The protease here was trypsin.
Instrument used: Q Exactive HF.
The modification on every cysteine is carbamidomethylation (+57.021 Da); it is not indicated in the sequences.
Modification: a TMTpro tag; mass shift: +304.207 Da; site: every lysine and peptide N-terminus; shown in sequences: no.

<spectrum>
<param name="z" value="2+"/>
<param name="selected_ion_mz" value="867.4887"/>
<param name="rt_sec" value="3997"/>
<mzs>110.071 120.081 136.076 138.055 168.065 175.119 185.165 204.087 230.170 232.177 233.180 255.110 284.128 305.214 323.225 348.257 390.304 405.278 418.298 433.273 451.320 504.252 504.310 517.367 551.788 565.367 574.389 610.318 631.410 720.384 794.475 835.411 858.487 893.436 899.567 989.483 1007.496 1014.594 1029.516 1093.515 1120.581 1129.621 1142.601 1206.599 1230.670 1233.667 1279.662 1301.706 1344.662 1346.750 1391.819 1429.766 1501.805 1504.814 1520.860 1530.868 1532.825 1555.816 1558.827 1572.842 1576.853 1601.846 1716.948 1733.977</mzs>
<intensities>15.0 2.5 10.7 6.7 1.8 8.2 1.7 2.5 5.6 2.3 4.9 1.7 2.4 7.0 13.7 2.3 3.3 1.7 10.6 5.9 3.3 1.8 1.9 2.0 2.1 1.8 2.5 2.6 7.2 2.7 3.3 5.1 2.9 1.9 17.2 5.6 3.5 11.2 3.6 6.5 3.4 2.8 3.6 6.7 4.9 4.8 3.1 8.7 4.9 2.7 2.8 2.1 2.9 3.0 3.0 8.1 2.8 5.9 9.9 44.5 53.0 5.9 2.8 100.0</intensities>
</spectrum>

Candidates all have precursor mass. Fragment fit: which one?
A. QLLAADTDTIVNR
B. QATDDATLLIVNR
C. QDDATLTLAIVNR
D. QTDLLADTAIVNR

B

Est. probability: 99%
Identified fragments: 175.119 y1; 305.214 tag ion; 405.278 a1; 433.273 b1; 504.310 b2; 720.384 b4; 835.411 b5; 858.487 precursor-H2O^2+; 899.567 y8; 989.483 b7-H2O; 1007.496 b7; 1014.594 y9; 1120.581 b8; 1129.621 y10; 1230.670 y11; 1233.667 b9; 1301.706 y12; 1346.750 b10; 1733.977 precursor